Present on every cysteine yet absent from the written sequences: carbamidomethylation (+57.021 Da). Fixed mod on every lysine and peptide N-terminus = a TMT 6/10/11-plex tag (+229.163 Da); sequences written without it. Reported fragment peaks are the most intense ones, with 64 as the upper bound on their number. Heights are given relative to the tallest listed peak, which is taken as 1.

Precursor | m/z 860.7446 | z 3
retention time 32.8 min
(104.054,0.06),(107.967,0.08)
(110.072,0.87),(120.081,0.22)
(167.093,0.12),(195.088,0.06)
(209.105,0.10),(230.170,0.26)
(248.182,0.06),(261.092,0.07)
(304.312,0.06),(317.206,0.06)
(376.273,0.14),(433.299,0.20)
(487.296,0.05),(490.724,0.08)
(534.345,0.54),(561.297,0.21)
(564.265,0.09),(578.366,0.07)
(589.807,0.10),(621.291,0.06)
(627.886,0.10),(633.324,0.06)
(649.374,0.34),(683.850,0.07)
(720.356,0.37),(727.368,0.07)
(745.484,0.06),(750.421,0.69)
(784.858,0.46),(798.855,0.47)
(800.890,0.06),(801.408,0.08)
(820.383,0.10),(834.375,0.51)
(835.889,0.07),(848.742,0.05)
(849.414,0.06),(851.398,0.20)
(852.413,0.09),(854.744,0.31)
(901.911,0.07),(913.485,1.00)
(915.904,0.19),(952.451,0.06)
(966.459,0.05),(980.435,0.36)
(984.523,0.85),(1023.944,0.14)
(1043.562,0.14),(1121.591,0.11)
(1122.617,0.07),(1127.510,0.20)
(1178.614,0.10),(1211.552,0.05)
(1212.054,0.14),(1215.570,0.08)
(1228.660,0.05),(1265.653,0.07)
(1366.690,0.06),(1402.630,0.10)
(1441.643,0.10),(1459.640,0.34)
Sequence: SCSGVMEFSTSGHAYTDTGK
Reliability: very high
Mass error: +3.2 ppm
Matched intensity: 82%
Bonds covered: 18 of 19
From protein: Isoform 2 of Non-selective voltage-gated ion channel VDAC3 (Vdac3, Q9R1Z0-2)
Protein's organism: Rattus norvegicus
Neutral mass: 2579.212 Da
Order not shown by the fragments: C2-S3
Ions assigned:
m/z 913.485: y6
m/z 110.072: imm. H
m/z 984.523: y7
m/z 750.421: y5
m/z 534.345: y3
m/z 834.375: b14^2
m/z 798.855: b13^2
m/z 720.356: b5
m/z 980.435: b7
m/z 649.374: y4
m/z 1459.640: b12
m/z 854.744: precursor-H2O^3
m/z 230.170: cleaved tag
m/z 120.081: imm. F
m/z 561.297: y8^2
m/z 433.299: y2
m/z 851.398: b6
m/z 1127.510: b8
m/z 915.904: b15^2
m/z 376.273: y1
m/z 1023.944: b17^2
m/z 167.093: internal GH-CO
m/z 1121.591: y8
m/z 589.807: y9^2
m/z 1402.630: b11
m/z 209.105: internal HA
m/z 1178.614: y9
m/z 1441.643: b12-H2O
m/z 564.265: b3
m/z 261.092: internal ME
m/z 1265.653: y10
m/z 683.850: y11^2
m/z 727.368: y12^2
m/z 1366.690: y11
m/z 317.206: b1
m/z 104.054: imm. M
m/z 952.451: a7
m/z 621.291: b4
m/z 633.324: y10^2
m/z 195.088: internal GH
m/z 800.890: y13^2

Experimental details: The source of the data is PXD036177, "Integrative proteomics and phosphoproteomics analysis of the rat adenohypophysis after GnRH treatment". Derived from Rattus norvegicus. Conditions of this sample: material: adenohypophysis; multiplexed conditions: negative control and GnRH (gonadorelin) treated. Digestion: trypsin. Recorded with HCD fragmentation (instrument: Q Exactive HF).